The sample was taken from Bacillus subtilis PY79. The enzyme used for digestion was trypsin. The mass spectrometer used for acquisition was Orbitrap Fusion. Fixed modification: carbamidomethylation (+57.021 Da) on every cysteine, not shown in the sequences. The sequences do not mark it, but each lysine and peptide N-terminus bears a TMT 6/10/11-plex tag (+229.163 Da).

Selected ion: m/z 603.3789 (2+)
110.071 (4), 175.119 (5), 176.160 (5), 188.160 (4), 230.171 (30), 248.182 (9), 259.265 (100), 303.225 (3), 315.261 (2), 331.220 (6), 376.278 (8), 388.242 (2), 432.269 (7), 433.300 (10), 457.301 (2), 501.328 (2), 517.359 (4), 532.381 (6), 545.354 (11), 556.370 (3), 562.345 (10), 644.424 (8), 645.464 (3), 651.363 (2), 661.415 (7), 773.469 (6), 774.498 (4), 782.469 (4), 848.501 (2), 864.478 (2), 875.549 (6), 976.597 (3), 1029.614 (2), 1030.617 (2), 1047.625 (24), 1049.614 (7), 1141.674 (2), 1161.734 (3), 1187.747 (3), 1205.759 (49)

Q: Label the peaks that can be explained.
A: 230.171 -> whole tag, 303.225 -> a1, 331.220 -> b1, 376.278 -> y1, 432.269 -> b2, 433.300 -> y2, 517.359 -> a3, 545.354 -> b3, 562.345 -> y3, 644.424 -> b4, 661.415 -> y4, 773.469 -> b5, 774.498 -> y5, 875.549 -> y6, 1205.759 -> prec

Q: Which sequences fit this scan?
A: TTLVEGK
Certainty: 0.99

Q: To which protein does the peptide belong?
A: HTH-type transcriptional repressor YtrA (ytrA, O34712), residues 81 to 87.

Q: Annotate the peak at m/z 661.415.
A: What appears at m/z 661.415 is y4, namely the last 4 residues (VEGK), charge 1+.